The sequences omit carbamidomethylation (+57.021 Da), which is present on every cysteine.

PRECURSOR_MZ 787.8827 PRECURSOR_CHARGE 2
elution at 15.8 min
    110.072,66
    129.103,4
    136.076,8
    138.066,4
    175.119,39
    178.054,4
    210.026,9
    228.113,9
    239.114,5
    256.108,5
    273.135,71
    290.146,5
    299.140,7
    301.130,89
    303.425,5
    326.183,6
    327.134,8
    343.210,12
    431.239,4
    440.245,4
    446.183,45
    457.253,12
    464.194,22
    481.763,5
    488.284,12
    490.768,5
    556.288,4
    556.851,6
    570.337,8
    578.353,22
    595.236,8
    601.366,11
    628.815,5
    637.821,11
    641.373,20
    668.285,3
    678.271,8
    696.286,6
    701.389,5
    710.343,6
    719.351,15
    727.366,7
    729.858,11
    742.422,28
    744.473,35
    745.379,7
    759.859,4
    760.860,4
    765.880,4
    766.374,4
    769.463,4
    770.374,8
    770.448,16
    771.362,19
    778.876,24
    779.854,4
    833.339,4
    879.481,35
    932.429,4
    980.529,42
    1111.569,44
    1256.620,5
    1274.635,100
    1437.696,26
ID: HYYMTHTAINPAR
Certainty: 99%
Intensity explained: 78%; Bonds covered: 11 of 12; Protein: Glutathionyl-hydroquinone reductase YqjG (yqjG, A0A0S4KQZ2); Position in protein: 282-294; Neutral mass: 1573.751 Da; Residues the ladder does not order: P11-A12
Explained peaks:
    110.072,66 = H immonium
    129.103,4 = ?
    136.076,8 = Y immonium
    138.066,4 = ?
    175.119,39 = y1
    178.054,4 = ?
    210.026,9 = ?
    228.113,9 = ?
    239.114,5 = int(TH)
    256.108,5 = ?
    273.135,71 = a2
    290.146,5 = ?
    299.140,7 = int(YY-28)
    301.130,89 = b2
    303.425,5 = ?
    326.183,6 = y3-17
    327.134,8 = int(YY)
    343.210,12 = y3
    431.239,4 = y8-18^2+
    440.245,4 = y8^2+
    446.183,45 = b3-18
    457.253,12 = y4
    464.194,22 = b3
    481.763,5 = y9-18^2+
    488.284,12 = ?
    490.768,5 = y9^2+
    556.288,4 = y10^2+
    556.851,6 = ?
    570.337,8 = y5
    578.353,22 = ?
    595.236,8 = b4
    601.366,11 = ?
    628.815,5 = y11-18^2+
    637.821,11 = y11^2+
    641.373,20 = y6
    668.285,3 = a5
    678.271,8 = b5-18
    696.286,6 = b5
    701.389,5 = ?
    710.343,6 = y12-18^2+
    719.351,15 = y12^2+
    727.366,7 = ?
    729.858,11 = ?
    742.422,28 = y7
    744.473,35 = ?
    745.379,7 = ?
    759.859,4 = ?
    760.860,4 = ?
    765.880,4 = ?
    766.374,4 = ?
    769.463,4 = ?
    770.374,8 = ?
    770.448,16 = ?
    771.362,19 = ?
    778.876,24 = prec-18^2+
    779.854,4 = ?
    833.339,4 = b6
    879.481,35 = y8
    932.429,4 = ?
    980.529,42 = y9
    1111.569,44 = y10
    1256.620,5 = y11-18
    1274.635,100 = y11
    1437.696,26 = y12

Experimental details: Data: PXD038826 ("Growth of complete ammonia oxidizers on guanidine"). The biological source of the sample is Candidatus Nitrospira inopinata. Proteins were cut into peptides with trypsin. Measured on Q Exactive HF (HCD).